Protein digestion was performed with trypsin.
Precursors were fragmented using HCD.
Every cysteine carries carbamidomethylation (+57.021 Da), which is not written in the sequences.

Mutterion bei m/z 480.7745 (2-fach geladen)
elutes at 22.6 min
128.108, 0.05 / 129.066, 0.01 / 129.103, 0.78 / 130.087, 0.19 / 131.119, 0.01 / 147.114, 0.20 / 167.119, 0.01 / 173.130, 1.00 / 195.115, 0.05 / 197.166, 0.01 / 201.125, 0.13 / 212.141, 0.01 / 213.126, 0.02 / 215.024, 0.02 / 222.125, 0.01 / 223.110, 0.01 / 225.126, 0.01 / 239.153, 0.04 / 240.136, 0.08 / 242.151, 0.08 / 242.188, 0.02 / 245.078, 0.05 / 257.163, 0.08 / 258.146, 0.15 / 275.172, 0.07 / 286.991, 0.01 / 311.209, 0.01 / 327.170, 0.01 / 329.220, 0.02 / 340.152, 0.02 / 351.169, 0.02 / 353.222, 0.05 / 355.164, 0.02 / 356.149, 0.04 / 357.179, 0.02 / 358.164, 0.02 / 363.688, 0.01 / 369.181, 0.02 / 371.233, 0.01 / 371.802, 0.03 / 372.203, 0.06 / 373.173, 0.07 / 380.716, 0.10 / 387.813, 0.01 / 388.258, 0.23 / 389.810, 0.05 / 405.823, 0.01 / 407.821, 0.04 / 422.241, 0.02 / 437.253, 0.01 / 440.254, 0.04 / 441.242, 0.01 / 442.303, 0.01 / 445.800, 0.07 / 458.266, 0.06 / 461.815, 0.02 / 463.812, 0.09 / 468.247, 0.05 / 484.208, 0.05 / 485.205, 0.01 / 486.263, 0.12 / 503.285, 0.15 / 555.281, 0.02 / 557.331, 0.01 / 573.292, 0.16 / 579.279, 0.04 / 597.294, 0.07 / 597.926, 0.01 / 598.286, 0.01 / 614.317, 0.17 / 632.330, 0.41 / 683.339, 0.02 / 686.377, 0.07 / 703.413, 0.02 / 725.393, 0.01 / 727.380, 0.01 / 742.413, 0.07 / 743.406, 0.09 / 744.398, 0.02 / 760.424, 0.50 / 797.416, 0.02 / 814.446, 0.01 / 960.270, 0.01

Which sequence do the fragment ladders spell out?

With a charge of 2+, the precursor at m/z 480.7745 amounts to 959.534 Da as a neutral molecule.

The y ladder begins at 19.018 (water plus a proton) and is read from the C-terminus:
y1 147.114: +128.096 = K
y2 275.172: +128.058 = Q
y3 388.258: +113.086 = L/I
y4 503.285: +115.027 = D
y5 632.330: +129.045 = E
y6 760.424: +128.094 = K
From the final y ion to the full peptide (MH+): 200.12 = a gap (could be L/I + S, or T + V, in either order)

b series, read from the N-terminus, beginning at a proton (1.007):
b2 201.125: +200.118 = a gap (could be L/I + S, or T + V, in either order)
b3 329.220: +128.095 = K
b4 458.266: +129.046 = E
b5 573.292: +115.026 = D
b6 686.377: +113.085 = L/I
MH+ less water exceeds the last b ion by 256.15, corresponding to a gap (could be K + Q, in either order)

Partial sequence: [gap 200.118]KEDLQK. Read L as L or I.

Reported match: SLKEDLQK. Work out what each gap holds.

The gap of 200.118 is SL, calculated 200.116.
Peptide mass: 959.529 Da (calculated).

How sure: almost certain, 98%
What each peak is: 129.103 -> y1-H2O, 130.087 -> y1-NH3, 147.114 -> y1, 173.130 -> a2, 201.125 -> b2, 242.151 -> internal LQ, 242.188 -> internal LK, 245.078 -> internal ED, 257.163 -> y2-H2O, 258.146 -> y2-NH3, 275.172 -> y2, 311.209 -> b3-H2O, 329.220 -> b3, 340.152 -> internal EDL-H2O, 355.164 -> internal KED-H2O, 357.179 -> internal DLQ, 358.164 -> internal EDL, 371.233 -> y3-NH3, 372.203 -> y6-NH3(2+), 373.173 -> internal KED, 380.716 -> y6(2+), 388.258 -> y3, 440.254 -> b4-H2O, 441.242 -> b4-NH3, 458.266 -> b4, 486.263 -> y4-NH3, 503.285 -> y4, 555.281 -> b5-H2O, 573.292 -> b5, 614.317 -> y5-H2O, 632.330 -> y5, 686.377 -> b6, 742.413 -> y6-H2O, 760.424 -> y6, 797.416 -> b7-NH3